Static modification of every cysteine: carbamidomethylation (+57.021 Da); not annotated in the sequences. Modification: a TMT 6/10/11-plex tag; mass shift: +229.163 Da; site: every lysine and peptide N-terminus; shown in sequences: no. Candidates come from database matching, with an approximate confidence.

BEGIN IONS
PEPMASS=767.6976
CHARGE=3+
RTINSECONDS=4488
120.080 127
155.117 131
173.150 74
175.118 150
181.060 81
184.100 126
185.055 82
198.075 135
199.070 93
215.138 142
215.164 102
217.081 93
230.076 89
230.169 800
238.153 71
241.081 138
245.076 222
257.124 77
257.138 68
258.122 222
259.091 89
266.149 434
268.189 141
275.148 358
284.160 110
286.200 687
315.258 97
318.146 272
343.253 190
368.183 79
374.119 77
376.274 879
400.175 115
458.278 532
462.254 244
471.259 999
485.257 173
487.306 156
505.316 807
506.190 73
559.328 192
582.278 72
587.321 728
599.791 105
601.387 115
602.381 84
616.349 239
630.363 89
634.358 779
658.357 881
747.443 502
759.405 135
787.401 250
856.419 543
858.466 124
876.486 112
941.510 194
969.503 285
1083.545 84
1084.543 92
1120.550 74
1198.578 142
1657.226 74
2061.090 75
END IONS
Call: IDEAES(+79.97)LNDEELEEK - 99%
Modifications: phosphorylation on S6; Theoretical neutral mass: 2300.0714 Da; Precursor error: -0.2 ppm; Matched intensity: 61%; Cleavages seen: 11 of 14; Protein match: SWI/SNF-related matrix-associated actin-dependent regulator of chromatin subfamily A member 5 (SMARCA5, O60264); Measured neutral mass: 2300.071 Da; Residues whose order the peaks leave open: S6-N8, D9-E10
Annotation:
217.081	internal DE-CO
230.076	internal ND
230.169	intact tag
241.081	internal EE-H2O
245.076	internal DE
259.091	internal EE
315.258	a1
343.253	b1
374.119	internal DEE
376.274	y1
458.278	b2
487.306	y2-H2O
505.316	y2
559.328	a3
587.321	b3
616.349	y3-H2O
630.363	a4
634.358	y3
658.357	b4
747.443	y4
759.405	a5
787.401	b5
856.419	b6-H3PO4
858.466	y5-H2O
876.486	y5
969.503	b7-H3PO4
1083.545	b8-H3PO4
1084.543	b8-H3PO4 M+1
1120.550	y7
1198.578	b9-H3PO4

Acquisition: The specimen is from Homo sapiens. Phosphoproteomics of three human biliary tract cancer cell lines treated briefly with the LAT1 inhibitor JPH203 versus untreated controls. Cells were treated for 15 or 30 minutes to find immediate phosphorylation signaling changes. The sample: material: biliary tract cancer cells; strain: KKU-100; time: 15 min; extract: Fe(III)-IMAC phosphopeptide enrichment. The protease here was trypsin. Spectra from Q Exactive.